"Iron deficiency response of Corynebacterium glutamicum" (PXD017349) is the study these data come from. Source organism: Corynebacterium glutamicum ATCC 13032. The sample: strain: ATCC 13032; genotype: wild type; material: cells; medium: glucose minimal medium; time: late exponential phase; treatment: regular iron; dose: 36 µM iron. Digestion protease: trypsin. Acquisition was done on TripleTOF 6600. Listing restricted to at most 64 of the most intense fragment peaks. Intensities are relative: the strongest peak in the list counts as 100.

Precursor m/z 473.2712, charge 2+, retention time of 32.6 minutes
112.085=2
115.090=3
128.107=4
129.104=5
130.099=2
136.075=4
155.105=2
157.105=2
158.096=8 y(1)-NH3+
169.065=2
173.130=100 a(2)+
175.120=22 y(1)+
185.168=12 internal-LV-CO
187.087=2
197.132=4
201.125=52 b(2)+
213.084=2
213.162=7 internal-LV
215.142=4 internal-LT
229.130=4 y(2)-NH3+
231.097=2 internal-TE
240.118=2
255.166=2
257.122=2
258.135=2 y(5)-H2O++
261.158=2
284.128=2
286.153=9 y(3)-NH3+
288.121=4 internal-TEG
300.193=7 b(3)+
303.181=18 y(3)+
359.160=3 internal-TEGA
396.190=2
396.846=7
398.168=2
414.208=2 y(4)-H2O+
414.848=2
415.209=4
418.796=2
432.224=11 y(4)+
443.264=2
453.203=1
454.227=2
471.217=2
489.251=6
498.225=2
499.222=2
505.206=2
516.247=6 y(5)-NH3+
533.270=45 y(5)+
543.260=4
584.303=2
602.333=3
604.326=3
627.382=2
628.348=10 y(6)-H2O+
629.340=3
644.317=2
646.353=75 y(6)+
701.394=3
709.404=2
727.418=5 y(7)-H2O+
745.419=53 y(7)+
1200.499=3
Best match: SLVLTEGAR
Match probability: 0.99
Mods: none | Chemical formula: C40H72N12O14 | Share of listed intensity explained: 81% | Cleavages seen: 6 of 8 | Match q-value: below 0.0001 | Taxon: Corynebacterium glutamicum | Precursor neutral mass: 944.528 Da | Residues whose order the peaks leave open: S1-L2, G7-A8